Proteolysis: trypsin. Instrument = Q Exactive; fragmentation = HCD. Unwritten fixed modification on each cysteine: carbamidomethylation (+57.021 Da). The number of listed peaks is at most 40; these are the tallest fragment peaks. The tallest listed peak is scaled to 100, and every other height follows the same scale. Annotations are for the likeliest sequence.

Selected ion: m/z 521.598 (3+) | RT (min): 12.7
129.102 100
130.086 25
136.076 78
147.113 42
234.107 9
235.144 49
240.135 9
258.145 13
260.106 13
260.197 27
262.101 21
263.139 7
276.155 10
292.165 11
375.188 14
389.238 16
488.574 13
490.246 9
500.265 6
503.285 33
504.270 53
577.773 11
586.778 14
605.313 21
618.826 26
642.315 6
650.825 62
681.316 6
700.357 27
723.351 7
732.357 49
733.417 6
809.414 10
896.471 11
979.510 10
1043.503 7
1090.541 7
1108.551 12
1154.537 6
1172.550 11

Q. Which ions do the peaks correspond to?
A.
147.113	y(1)
276.155	y(2)
389.238	y(3)
504.270	y(4)
605.313	y(5)
896.471	y(7)
1043.503	y(8)
1172.550	y(9)
586.778	y(9)^2
650.825	y(10)^2
732.357	y(11)^2
488.574	y(11)^3
263.139	b(2)
129.102	y(1)-H2O
130.086	y(1)-NH3
258.145	y(2)-H2O
979.510	y(8)-CH4SO
1108.551	y(9)-CH4SO
1154.537	y(9)-H2O
577.773	y(9)-H2O^2
618.826	y(10)-CH4SO^2
642.315	y(10)-NH3^2
700.357	y(11)-CH4SO^2
723.351	y(11)-H2O^2
235.144	a(2)
500.265	parent-CH4SO^3
292.165	YK internal
136.076	imm Y

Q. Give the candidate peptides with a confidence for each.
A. VYKEM(ox)YKTDLEK, almost certain